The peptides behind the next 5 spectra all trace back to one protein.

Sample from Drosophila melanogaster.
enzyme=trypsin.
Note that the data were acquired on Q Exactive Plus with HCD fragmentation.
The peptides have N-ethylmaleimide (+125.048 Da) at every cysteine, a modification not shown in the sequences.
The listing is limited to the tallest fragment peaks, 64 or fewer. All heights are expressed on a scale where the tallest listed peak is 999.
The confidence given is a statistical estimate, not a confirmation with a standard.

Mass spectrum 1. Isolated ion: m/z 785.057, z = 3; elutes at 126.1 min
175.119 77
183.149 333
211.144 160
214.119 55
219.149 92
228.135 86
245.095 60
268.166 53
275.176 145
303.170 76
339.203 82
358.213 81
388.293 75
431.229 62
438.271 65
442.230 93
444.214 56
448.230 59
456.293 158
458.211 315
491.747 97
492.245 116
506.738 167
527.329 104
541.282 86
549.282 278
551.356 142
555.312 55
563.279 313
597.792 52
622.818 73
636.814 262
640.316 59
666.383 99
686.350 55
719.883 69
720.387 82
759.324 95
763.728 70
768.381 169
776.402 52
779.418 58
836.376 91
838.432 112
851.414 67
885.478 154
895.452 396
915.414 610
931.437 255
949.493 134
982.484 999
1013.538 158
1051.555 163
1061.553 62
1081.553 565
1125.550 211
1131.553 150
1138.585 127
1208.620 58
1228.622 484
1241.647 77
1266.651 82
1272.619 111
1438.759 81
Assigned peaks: 388.293 -> y_3 | 551.356 -> y_4 | 666.383 -> y_5 | 838.432 -> y_7 | 895.452 -> y_8 | 448.230 -> y_8²⁺ | 982.484 -> y_9 | 491.747 -> y_9²⁺ | 1081.553 -> y_10 | 541.282 -> y_10²⁺ | 1228.622 -> y_11 | 1438.759 -> y_13 | 719.883 -> y_13²⁺ | 228.135 -> b_3 | 640.316 -> b_6 | 768.381 -> b_7 | 915.414 -> b_8 | 458.211 -> b_8²⁺ | 506.738 -> b_9²⁺ | 1125.550 -> b_10 | 563.279 -> b_10²⁺ | 1272.619 -> b_11 | 636.814 -> b_11²⁺ | 686.350 -> b_12²⁺ | 851.414 -> b_8-CH4SO | 1061.553 -> b_10-CH4SO | 1208.620 -> b_11-CH4SO | 763.728 -> precursor-CH4SO³⁺ | 183.149 -> internal-PL-CO | 211.144 -> internal-PL | 245.095 -> internal-M(+15.99)P | 358.213 -> internal-PLF | 492.245 -> y_9²⁺ M+1 | 720.387 -> y_13²⁺ M+1
Best candidate: GVAFHQQM(+15.99)PLFVSGGDDYKIK (high, 99%)
Probably mixed in: GGVIDIQTGAEPGVVR [z=2] - 175.119 -> y_1 | 214.119 -> b_3 | 442.230 -> b_5 | 527.329 -> y_5 | 555.312 -> b_6 | 885.478 -> y_9 | 1013.538 -> y_10 | 1241.647 -> y_12

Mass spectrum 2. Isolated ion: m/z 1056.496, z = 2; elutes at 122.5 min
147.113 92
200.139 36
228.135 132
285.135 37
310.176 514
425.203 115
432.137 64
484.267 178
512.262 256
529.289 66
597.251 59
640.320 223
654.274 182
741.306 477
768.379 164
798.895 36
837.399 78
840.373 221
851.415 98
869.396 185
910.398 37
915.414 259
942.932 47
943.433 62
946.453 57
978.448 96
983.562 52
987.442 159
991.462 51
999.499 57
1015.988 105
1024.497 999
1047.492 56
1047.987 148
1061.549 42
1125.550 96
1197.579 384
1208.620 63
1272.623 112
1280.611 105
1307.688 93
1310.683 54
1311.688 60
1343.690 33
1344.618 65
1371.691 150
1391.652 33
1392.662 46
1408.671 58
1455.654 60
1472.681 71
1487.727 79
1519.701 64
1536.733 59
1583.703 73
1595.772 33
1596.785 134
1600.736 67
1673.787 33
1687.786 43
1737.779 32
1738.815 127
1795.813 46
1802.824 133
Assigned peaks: 147.113 -> y_1 | 310.176 -> y_2 | 425.203 -> y_3 | 597.251 -> y_5 | 654.274 -> y_6 | 741.306 -> y_7 | 840.373 -> y_8 | 987.442 -> y_9 | 1197.579 -> y_11 | 1344.618 -> y_12 | 1472.681 -> y_13 | 1600.736 -> y_14 | 1737.779 -> y_15 | 869.396 -> y_15²⁺ | 942.932 -> y_16²⁺ | 978.448 -> y_17²⁺ | 228.135 -> b_3 | 512.262 -> b_5 | 640.320 -> b_6 | 768.379 -> b_7 | 915.414 -> b_8 | 1125.550 -> b_10 | 1272.623 -> b_11 | 1371.691 -> b_12 | 1687.786 -> b_16 | 1802.824 -> b_17 | 1280.611 -> y_12-CH4SO | 1408.671 -> y_13-CH4SO | 1455.654 -> y_13-NH3 | 1536.733 -> y_14-CH4SO | 1583.703 -> y_14-NH3 | 1673.787 -> y_15-CH4SO | 837.399 -> y_15-CH4SO²⁺ | 946.453 -> y_17-CH4SO²⁺ | 851.415 -> b_8-CH4SO | 1061.549 -> b_10-CH4SO | 1208.620 -> b_11-CH4SO | 1307.688 -> b_12-CH4SO | 1738.815 -> b_17-CH4SO | 200.139 -> a_3 | 484.267 -> a_5 | 1343.690 -> a_12 | 1024.497 -> precursor-CH4SO²⁺ | 1047.492 -> precursor-H2O²⁺ | 1047.987 -> precursor-NH3²⁺ | 285.135 -> internal-FH | 943.433 -> y_16²⁺ M+1
Best candidate: GVAFHQQM(+15.99)PLFVSGGDDYK (high, 99%)

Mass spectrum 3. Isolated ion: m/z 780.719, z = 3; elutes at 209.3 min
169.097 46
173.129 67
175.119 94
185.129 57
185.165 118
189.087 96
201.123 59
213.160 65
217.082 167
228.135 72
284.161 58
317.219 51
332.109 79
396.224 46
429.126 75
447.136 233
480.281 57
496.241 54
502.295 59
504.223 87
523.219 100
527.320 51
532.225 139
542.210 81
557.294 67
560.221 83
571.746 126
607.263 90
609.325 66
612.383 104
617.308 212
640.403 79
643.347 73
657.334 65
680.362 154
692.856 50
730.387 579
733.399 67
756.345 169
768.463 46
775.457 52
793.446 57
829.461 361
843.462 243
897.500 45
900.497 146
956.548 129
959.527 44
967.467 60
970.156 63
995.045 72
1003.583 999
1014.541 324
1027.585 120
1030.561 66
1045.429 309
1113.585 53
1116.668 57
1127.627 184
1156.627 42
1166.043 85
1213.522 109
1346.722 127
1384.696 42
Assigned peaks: 175.119 -> y_1 | 504.223 -> y_3 | 617.308 -> y_4 | 730.387 -> y_5 | 829.461 -> y_6 | 900.497 -> y_7 | 1014.541 -> y_8 | 1127.627 -> y_9 | 284.161 -> b_3 | 1045.429 -> b_9 | 1213.522 -> b_11 | 396.224 -> internal-NPAL
Best candidate: SPVYSM(+15.99)SYNPALNAVLICTR (high, 99%)

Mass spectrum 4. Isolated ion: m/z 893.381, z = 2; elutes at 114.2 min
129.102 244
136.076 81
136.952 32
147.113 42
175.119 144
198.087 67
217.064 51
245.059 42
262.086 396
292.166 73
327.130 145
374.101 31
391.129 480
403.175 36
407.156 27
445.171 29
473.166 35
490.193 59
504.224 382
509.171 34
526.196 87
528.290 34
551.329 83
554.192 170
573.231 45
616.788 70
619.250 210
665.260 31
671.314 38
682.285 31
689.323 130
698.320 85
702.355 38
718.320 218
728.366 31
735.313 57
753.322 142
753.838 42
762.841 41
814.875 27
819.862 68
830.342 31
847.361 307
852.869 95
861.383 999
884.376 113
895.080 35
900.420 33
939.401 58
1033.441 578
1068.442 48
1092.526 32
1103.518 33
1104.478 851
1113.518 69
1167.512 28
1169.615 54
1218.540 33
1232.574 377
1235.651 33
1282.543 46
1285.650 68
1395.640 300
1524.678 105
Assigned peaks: 175.119 -> y_1 | 403.175 -> y_2 | 504.224 -> y_3 | 619.250 -> y_4 | 718.320 -> y_5 | 847.361 -> y_6 | 1033.441 -> y_7 | 1104.478 -> y_8 | 1232.574 -> y_9 | 616.788 -> y_9²⁺ | 1395.640 -> y_10 | 698.320 -> y_10²⁺ | 1524.678 -> y_11 | 762.841 -> y_11²⁺ | 819.862 -> y_12²⁺ | 262.086 -> b_2 | 391.129 -> b_3 | 554.192 -> b_4 | 682.285 -> b_5 | 753.322 -> b_6 | 939.401 -> b_7 | 1068.442 -> b_8 | 1167.512 -> b_9 | 1282.543 -> b_10 | 830.342 -> y_6-NH3 | 689.323 -> y_10-H2O²⁺ | 753.838 -> y_11-H2O²⁺ | 198.087 -> b_2-CH4SO | 245.059 -> b_2-NH3 | 327.130 -> b_3-CH4SO | 374.101 -> b_3-NH3 | 490.193 -> b_4-CH4SO | 665.260 -> b_5-NH3 | 735.313 -> b_6-H2O | 1103.518 -> b_9-CH4SO | 1218.540 -> b_10-CH4SO | 526.196 -> a_4 | 861.383 -> precursor-CH4SO²⁺ | 884.376 -> precursor-H2O²⁺ | 292.166 -> internal-YK | 407.156 -> internal-NEY | 136.076 -> imm. Y
Best candidate: M(+15.99)NEYKAWEVDTCR (high, 99%)

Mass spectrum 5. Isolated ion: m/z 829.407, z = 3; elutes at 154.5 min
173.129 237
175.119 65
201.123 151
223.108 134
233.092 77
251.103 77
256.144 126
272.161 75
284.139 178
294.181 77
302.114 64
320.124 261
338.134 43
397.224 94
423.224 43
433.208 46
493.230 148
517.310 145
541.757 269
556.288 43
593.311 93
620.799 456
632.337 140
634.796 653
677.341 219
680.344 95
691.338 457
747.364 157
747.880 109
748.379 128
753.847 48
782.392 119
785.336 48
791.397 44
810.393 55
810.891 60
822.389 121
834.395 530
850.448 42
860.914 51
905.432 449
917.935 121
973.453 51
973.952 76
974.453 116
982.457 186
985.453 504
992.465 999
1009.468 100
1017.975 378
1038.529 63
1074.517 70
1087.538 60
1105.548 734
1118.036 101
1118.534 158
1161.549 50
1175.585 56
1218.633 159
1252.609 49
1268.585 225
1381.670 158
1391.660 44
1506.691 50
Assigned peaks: 175.119 -> y_1 | 517.310 -> y_4 | 632.337 -> y_5 | 747.364 -> y_6 | 834.395 -> y_7 | 905.432 -> y_8 | 992.465 -> y_9 | 1105.548 -> y_10 | 1218.633 -> y_11 | 201.123 -> b_2 | 272.161 -> b_3 | 556.288 -> b_5 | 822.389 -> b_7 | 985.453 -> b_8 | 493.230 -> b_8²⁺ | 541.757 -> b_9²⁺ | 1268.585 -> b_10 | 634.796 -> b_10²⁺ | 1381.670 -> b_11 | 691.338 -> b_11²⁺ | 747.880 -> b_12²⁺ | 791.397 -> b_13²⁺ | 974.453 -> y_9-H2O | 1087.538 -> y_10-H2O | 782.392 -> b_13-H2O²⁺ | 173.129 -> a_2 | 256.144 -> internal-PW-CO | 284.139 -> internal-PW | 397.224 -> internal-PWI | 748.379 -> b_12²⁺ M+1
Best candidate: TVAFHHEYPWILSASDDQTIR (high, 99%)
Probably mixed in: YSSIAENTLDTDHSTGISPAMFK [z=3] - 251.103 -> b_2 | 294.181 -> y_2 | 338.134 -> b_3 | 593.311 -> y_5 | 680.344 -> y_6 | 850.448 -> y_8 | 1038.529 -> y_10 | 1175.585 -> y_11 | 1391.660 -> y_13 | 1506.691 -> y_14

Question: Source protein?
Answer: Coatomer subunit alpha (alphaCOP, O77285).

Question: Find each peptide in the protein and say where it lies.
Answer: GVAFHQQMPLFVSGGDDYK (56-74), GVAFHQQMPLFVSGGDDYKIK (56-76), TVAFHHEYPWILSASDDQTIR (98-118), MNEYKAWEVDTCR (237-249), SPVYSMSYNPALNAVLICTR (365-384).

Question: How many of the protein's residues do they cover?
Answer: Coverage by residue: 75 of 1234 (6%).